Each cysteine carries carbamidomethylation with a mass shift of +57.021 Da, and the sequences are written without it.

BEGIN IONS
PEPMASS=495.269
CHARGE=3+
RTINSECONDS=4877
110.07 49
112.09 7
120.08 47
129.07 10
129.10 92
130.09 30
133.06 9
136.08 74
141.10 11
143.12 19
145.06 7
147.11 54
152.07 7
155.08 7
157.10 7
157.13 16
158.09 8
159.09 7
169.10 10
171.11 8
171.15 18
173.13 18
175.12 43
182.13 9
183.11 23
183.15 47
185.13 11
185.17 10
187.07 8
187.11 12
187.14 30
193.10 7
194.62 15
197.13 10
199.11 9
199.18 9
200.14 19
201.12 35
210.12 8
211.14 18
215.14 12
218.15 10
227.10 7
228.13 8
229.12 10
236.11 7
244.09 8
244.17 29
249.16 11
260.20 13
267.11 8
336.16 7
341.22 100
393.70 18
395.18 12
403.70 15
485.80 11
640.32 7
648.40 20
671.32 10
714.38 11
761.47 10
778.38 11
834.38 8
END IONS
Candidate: LYEHQYVPLPPK, highly likely, 85%
Modified residues: none; Chemical formula: C72H106N16O18; Calculated mass: 1482.7871 Da; Backbone bonds with an ion: 5 of 11; Neutral mass: 1482.785 Da; Residues whose order the peaks leave open: L1-Q5, V7-L9
Identified fragments:
147.11 → y1
244.17 → y2
341.22 → y3
171.11 → y3(2+)
671.32 → b5
336.16 → b5(2+)
834.38 → b6
129.10 → y1-H2O
130.09 → y1-NH3
249.16 → a2
110.07 → imm. H
136.08 → imm. Y

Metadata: The study's record names Caenorhabditis elegans and Homo sapiens. Digestion: trypsin. Instrument used: Q Exactive HF. Fragmentation used: HCD.